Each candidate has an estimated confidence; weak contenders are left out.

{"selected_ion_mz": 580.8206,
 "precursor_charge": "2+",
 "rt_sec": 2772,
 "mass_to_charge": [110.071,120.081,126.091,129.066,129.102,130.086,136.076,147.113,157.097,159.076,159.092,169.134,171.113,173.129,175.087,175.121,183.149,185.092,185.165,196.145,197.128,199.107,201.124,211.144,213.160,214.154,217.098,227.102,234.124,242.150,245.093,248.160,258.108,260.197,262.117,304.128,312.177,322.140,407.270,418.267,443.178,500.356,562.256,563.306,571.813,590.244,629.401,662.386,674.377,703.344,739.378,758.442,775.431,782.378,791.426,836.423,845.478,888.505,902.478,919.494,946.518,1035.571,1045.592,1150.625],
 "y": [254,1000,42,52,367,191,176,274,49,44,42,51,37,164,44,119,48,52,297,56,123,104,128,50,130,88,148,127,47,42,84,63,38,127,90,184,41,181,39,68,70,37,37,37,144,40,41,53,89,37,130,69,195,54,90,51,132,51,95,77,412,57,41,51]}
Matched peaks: y1 +K = 147.113, y2 +T = 248.160, y4 +GL = 418.267, y6 +ML = 662.386, y7 +E = 791.426, y8 +Q = 919.494, b2 +QI = 242.150, y1-H2O = 129.102, y1-NH3 = 130.086, y8-NH3 = 902.478, b7-H2O = 782.378, a2 = 214.154, prec-H2O 2+ = 571.813
ID: QIQEMLGLTK
Confidence in the match: very high
Molecular formula: C50H89N13O16S | Theoretical neutral mass: 1159.6271 Da | Precursor mass error: -0.4 ppm | Explained intensity: 22% | Backbone bonds with an ion: 6 of 9 | From protein: Protein transport protein Sec23B (Sec23b, Q9D662) | Location: 199-208 | Protein's organism: Mus musculus | Precursor neutral mass: 1159.627 Da

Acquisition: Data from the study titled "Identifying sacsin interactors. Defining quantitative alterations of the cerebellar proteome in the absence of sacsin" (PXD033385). Species in the dataset: Homo sapiens and Mus musculus. Recorded for this sample: strain: C57BL/6; material: cerebellum; genotype: Sacs knockout; extract: whole tissue lysate (8 M urea); method: Orbitrap Exploris 480. Peptides were generated by digestion with trypsin. The fragments were produced by HCD.